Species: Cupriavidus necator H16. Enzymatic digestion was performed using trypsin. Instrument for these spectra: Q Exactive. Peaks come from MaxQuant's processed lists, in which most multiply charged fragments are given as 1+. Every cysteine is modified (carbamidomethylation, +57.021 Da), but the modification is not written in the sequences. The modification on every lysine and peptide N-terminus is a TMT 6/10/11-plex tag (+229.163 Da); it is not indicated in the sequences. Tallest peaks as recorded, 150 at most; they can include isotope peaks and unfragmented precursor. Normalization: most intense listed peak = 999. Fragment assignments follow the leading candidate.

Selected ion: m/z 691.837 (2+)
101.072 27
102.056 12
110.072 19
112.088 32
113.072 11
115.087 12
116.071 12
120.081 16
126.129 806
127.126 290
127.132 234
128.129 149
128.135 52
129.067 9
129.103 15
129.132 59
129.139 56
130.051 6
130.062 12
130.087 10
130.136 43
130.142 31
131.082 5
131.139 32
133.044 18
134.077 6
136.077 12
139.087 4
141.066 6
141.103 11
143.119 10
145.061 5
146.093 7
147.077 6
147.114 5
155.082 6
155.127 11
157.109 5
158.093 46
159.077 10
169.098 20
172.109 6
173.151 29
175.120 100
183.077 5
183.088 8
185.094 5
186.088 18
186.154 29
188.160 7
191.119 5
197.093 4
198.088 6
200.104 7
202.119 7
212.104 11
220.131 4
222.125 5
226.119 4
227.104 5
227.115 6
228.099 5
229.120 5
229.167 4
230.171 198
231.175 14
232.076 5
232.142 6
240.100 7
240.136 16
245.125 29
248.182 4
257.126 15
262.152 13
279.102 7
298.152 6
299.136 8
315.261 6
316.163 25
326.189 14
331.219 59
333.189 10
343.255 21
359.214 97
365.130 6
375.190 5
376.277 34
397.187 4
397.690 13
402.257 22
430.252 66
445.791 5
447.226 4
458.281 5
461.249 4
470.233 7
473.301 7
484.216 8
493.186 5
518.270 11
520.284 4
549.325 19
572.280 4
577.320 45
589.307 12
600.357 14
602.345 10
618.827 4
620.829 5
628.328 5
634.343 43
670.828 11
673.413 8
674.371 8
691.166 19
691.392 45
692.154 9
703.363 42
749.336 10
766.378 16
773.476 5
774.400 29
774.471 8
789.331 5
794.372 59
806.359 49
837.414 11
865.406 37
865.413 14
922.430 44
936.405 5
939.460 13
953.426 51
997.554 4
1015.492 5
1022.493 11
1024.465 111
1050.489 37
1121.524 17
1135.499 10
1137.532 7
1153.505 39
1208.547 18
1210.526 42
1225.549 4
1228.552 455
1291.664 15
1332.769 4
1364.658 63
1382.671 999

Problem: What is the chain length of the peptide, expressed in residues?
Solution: The peptide is 11 residues long.

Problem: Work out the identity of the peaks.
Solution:
175.120 y1 +R
262.152 y2 +S
333.189 y3 +A
461.249 y4 +Q
518.270 y5 +G
589.307 y6 +A
749.336 y7 +C
806.359 y8 +G
953.426 y9 +F
1024.465 y10 +A
359.214 b1 +E
430.252 b2 +A
577.320 b3 +F
634.343 b4 +G
794.372 b5 +C
865.406 b6 +A
922.430 b7 +G
1050.489 b8 +Q
1121.524 b9 +A
1208.547 b10 +S
157.109 y1-18
158.093 y1-17
245.125 y2-17
316.163 y3-17
572.280 y6-17
789.331 y8-17
936.405 y9-17
331.219 a1
402.257 a2
549.325 a3
766.378 a5
837.414 a6
1022.493 a8
1382.671 precursor
257.126 internal-AGQ
365.130 internal-FGC
101.072 imm. Q
102.056 imm. E
112.088 imm. R-17
120.081 imm. F
133.044 imm. C(cam)
230.171 intact tag
126.129 reporter
127.126 reporter
127.132 reporter
128.129 reporter
128.135 reporter
129.132 reporter
129.139 reporter
130.136 reporter
130.142 reporter
131.139 reporter
231.175 intact tag isotope

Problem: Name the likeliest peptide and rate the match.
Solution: EAFGCAGQASR, 0.99